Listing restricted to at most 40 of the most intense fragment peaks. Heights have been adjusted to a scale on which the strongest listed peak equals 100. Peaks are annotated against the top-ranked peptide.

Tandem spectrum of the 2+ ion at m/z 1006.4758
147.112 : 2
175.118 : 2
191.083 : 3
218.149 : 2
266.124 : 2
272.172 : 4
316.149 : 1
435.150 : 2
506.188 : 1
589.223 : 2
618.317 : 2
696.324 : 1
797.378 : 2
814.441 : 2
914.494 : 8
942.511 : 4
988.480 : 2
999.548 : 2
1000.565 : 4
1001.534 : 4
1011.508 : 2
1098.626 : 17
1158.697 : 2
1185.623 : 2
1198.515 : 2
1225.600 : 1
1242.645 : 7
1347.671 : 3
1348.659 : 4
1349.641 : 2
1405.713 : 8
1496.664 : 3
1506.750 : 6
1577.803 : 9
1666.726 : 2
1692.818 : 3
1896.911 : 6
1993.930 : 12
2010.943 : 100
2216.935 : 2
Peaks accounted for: 147.112 y1; 218.149 y2; 435.150 b4; 506.188 b5; 589.223 b6-H2O; 618.317 y6; 814.441 y8; 1185.623 y12; 1198.515 b12; 1225.600 y13-NH3; 1242.645 y13; 1405.713 y14; 1506.750 y15; 1577.803 y16; 1666.726 b17; 1692.818 y17; 1896.911 y19
Top hit: DGFDATYGSGARPVSGQQAK (prob. 99%)
Modifications: none
Chemical formula: C85H130N26O31
Error: -1.2 ppm
Neutral mass: 2010.937 Da
Stretches of unproven order: G2-F3, S9-R12, P13-V14, S15-Q17

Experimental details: The analysed material came from Streptomyces rimosus subsp. rimosus. Recorded for this sample: material: cells. Peptides were produced with trypsin as the protease. Instrument: Q Exactive HF. Processing: isotope clusters collapsed and converted to charge 1; other peaks left as measured.